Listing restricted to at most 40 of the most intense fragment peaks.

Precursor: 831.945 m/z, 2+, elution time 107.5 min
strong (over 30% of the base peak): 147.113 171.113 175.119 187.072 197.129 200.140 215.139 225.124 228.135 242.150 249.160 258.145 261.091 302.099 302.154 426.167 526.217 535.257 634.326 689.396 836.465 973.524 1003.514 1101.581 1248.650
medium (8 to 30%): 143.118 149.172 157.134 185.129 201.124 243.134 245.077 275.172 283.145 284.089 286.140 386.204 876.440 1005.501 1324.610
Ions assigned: [(175.119, "y1 +R"), (689.396, "y6"), (836.465, "y7 +F"), (973.524, "y8 +H"), (1101.581, "y9 +Q"), (1248.650, "y10 +F"), (171.113, "b2 +IG"), (302.154, "b3 +M"), (143.118, "a2")]
Putative IDs:
  IGMIFQHFNLLSSR [very high, 99%]
Modified residues: none; Formula: C76H119N21O19S; Explained intensity: 29%; Bonds covered: 8 of 13; Neutral mass: 1661.875 Da; Order taken from the database: I1-G2, N9-S13

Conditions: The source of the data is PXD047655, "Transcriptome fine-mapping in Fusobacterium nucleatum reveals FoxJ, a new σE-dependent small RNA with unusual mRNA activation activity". Sample source (organism): Fusobacterium nucleatum subsp. nucleatum ATCC 23726. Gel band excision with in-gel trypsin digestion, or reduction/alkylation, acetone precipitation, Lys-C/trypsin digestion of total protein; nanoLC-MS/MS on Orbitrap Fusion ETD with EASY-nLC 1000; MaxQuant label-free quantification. Conditions of this sample: strain: ATCC 23726; material: cells; genome: NZ_CP028109.1. Digested with trypsin. Tandem mass spectra were obtained on Orbitrap Fusion by means of HCD fragmentation.